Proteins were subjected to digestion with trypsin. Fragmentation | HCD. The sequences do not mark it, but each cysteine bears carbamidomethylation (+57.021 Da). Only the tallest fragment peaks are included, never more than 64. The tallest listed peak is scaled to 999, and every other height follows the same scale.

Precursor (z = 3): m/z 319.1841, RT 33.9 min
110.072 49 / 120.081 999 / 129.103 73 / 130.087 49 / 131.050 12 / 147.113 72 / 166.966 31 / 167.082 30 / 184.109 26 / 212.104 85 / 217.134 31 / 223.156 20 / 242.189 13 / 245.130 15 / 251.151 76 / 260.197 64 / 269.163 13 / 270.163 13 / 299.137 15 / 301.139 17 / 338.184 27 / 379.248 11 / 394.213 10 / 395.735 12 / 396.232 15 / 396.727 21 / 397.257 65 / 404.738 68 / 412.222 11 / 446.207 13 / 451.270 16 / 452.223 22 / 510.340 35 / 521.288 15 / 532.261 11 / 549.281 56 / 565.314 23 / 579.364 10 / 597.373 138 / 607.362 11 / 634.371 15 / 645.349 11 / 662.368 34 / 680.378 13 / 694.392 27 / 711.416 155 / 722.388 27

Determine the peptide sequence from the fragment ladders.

The neutral mass of the precursor (m/z 319.1841, 3+) is 954.530 Da.

y ladder as read from the C-terminus, with water plus a proton (19.018) as the base:
y1 147.113: +128.095 = K
y2 260.197: +113.084 = L/I
y3 397.257: +137.060 = H
y4 510.340: +113.083 = L/I
y5 597.373: +87.033 = S
y6 711.416: +114.043 = N
Final y -> MH+: 244.12 = tentatively F + P, or L/I + M, order unknown

b series (read from the N-terminus; start 1.007, a proton):
b2 245.130: +244.123 = tentatively F + P, or L/I + M, order unknown
b4 446.207: +201.077 = tentatively N + S, order unknown

Putting the steps together: {244.123}NSLHLK. This is not a full sequence. Any L could be I.

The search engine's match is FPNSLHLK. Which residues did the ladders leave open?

FP weighs 244.121, for the gap of 244.123.
Its calculated mass is 954.529 Da, and the precursor gives 954.530.

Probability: 99%
Peak assignments:
110.072  imm H
120.081  imm F
129.103  y1-18
130.087  y1-17
147.113  y1
184.109  internal-PN-28
212.104  internal-PN
217.134  a2
223.156  internal-LH-28
242.189  y2-18
245.130  b2
251.151  internal-LH
260.197  y2
270.163  y7^3+
299.137  internal-PNS
338.184  internal-SLH
379.248  y3-18
395.735  y7-18^2+
397.257  y3
404.738  y7^2+
412.222  internal-PNSL
446.207  b4
451.270  internal-SLHL
452.223  internal-NSLH
510.340  y4
549.281  internal-PNSLH
579.364  y5-18
597.373  y5
662.368  internal-PNSLHL
694.392  y6-17
711.416  y6